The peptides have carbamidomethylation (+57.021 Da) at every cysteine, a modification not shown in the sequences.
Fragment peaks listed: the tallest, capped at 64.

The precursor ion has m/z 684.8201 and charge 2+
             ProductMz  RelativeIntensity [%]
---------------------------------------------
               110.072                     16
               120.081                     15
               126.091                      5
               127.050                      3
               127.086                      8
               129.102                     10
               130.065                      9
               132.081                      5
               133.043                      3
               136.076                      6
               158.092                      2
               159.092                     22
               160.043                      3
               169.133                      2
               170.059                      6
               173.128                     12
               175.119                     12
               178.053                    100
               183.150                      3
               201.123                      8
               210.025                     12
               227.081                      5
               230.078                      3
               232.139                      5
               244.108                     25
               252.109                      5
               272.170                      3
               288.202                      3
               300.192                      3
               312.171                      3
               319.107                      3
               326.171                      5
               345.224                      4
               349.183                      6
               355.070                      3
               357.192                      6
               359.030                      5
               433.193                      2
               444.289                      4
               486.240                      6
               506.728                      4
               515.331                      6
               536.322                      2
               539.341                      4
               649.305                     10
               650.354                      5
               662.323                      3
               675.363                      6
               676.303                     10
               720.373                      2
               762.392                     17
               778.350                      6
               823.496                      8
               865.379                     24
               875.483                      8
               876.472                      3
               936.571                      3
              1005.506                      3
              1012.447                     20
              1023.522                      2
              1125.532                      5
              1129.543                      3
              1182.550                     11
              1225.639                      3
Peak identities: 175.119 -> y1, 349.183 -> y3, 486.240 -> y4, 649.305 -> y5, 778.350 -> y6, 865.379 -> y7, 433.193 -> y7(2+), 1012.447 -> y8, 506.728 -> y8(2+), 1125.532 -> y9, 1182.550 -> y10, 244.108 -> b2, 357.192 -> b3, 158.092 -> y1-NH3, 676.303 -> prec-NH3(2+), 110.072 -> imm H, 120.081 -> imm F, 136.076 -> imm Y, 159.092 -> imm W
Ranking: {"WGLFSEYHSSR": "confident, 99%"}
Formula: C63H85N17O18
Error: -0.1 ppm
Share of listed intensity explained: 39%
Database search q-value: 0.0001
Taxon: Dreissena polymorpha
Order not shown by the fragments: none

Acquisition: Species: Dreissena polymorpha. The study looks for immune proteins of the zebra mussel Dreissena polymorpha by exposing pooled hemolymph ex vivo for 4 h to the protozoan Cryptosporidium parvum or to RNA poly I:C (a virus mimic), against unexposed controls. Hemocytes and plasma were analysed separately by label-free shotgun proteomics, with five replicates per condition and compartment. Proteins were cut into peptides with trypsin. These spectra were measured on Q Exactive HF.